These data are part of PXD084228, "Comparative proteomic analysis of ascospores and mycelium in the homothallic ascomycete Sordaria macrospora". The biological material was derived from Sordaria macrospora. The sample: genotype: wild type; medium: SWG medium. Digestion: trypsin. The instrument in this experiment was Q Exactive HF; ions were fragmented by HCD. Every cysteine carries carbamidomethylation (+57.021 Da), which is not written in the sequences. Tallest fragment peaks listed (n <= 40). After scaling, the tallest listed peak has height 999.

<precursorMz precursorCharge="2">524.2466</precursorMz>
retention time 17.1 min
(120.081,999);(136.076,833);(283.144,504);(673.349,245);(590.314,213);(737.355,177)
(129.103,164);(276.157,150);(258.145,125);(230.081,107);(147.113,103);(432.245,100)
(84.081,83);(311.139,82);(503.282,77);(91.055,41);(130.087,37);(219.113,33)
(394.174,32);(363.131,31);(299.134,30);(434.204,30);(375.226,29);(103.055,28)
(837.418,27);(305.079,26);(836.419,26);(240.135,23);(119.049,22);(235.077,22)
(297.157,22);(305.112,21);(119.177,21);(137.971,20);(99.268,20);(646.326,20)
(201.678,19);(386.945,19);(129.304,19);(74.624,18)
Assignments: imm K-NH3 (84.081); imm F (120.081); y1-H2O (129.103); y1-NH3 (130.087); imm Y (136.076); y1 (147.113); int. M(+15.99)S (235.077); y2-H2O (258.145); y2 (276.157); a2 (283.144); b2 (311.139); int. M(+15.99)SAG (363.131); y3 (375.226); b3-CH4SO (394.174); y4 (432.245); y5 (503.282); y6 (590.314); y7-CH4SO (673.349); y7 (737.355); y8-CH4SO (836.419); y8-CH4SO 13C (837.418)
Best match: FYM(+15.99)SAGVEK
Estimated probability: 0.99
Mods: oxidation on M3
Error: +4.2 ppm
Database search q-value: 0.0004
Source protein: Rieske domain-containing protein (SMACR_09295, A0A8S9A1D5)
Location: 383-391
Neutral mass: 1046.479 Da